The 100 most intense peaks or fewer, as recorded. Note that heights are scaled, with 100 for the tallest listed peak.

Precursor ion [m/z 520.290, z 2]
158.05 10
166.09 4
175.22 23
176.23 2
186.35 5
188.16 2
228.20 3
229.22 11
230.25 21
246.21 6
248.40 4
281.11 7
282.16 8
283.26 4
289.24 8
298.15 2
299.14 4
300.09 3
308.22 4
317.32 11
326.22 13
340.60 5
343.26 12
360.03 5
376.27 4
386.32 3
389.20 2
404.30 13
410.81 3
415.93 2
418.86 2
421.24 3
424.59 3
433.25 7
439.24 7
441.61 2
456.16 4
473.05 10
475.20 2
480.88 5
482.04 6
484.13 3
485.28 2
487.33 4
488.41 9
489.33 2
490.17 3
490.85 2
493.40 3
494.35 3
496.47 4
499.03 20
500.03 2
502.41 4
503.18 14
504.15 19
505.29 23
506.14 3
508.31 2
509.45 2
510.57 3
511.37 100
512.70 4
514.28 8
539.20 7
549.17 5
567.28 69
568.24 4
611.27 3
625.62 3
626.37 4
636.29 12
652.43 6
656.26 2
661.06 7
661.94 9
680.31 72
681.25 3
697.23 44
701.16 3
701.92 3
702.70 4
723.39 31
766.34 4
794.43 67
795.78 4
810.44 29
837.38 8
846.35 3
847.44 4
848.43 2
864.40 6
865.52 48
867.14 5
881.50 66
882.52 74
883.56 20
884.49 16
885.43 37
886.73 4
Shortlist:
1. (tmt)-SSYLNAR (confidence 0.99)
Mods: a TMT 6/10/11-plex tag on the N-terminus | Formula: C42[13C]4H75N12[15N]O14 | Explained intensity: 44% | Bond coverage: 6 of 6 | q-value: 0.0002 | Protein's organism: Paratrimastix pyriformis | Stretches of unproven order: none
Matched peaks:
mz,ion
158.05,y1-NH3+
175.22,y1+
229.22,y2-NH3+
246.21,y2+
289.24,a1+
317.32,b1+
343.26,y3-NH3+
376.27,a2+
386.32,b2-H2O+
404.30,b2+
473.05,y4+
511.37,parent-H2O++
567.28,b3+
568.24,b3+ M+1
636.29,y5+
680.31,b4+
681.25,b4+ M+1
723.39,y6+
794.43,b5+
847.44,b6-H2O+
865.52,b6+

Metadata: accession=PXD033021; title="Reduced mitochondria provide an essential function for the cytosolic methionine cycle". Origin (species): Paratrimastix pyriformis. Conditions of this sample: material: cells; tmt channels: differential centrifugation subcellular fractions (LOPIT). Digestion: trypsin. Fragmentation: CID; instrument: Orbitrap Fusion. Fragment m/z values are accurate only to about 0.5.